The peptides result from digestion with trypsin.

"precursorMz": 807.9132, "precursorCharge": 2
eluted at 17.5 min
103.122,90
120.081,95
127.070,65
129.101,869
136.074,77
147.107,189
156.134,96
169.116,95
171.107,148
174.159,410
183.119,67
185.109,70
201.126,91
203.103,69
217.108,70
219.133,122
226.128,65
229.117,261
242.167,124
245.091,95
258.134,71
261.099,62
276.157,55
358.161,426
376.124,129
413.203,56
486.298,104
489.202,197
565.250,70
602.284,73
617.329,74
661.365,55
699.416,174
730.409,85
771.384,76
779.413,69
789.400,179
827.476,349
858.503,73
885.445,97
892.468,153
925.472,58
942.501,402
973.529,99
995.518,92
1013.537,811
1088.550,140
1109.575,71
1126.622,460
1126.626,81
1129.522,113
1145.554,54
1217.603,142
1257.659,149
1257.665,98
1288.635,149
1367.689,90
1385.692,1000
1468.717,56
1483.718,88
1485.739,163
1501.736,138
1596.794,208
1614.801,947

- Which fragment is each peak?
  276.157: y2
486.298: y4
699.416: y6
827.476: y7
942.501: y8
1013.537: y9
1126.622: y10
1257.659: y11
1501.736: y13
229.117: b2
358.161: b3
489.202: b4
602.284: b5
1129.522: b10
1468.717: b13
129.101: y1-H2O
925.472: y8-NH3
995.518: y9-H2O
1483.718: y13-H2O
201.126: a2

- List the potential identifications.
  {"LDEMLADQGRPLEK": "99%"}

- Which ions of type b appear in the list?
  b2, b3, b4, b5, b10 and b13.

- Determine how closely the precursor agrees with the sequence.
  Taking 807.9114 as the calculated m/z, the error equals +2.2 ppm.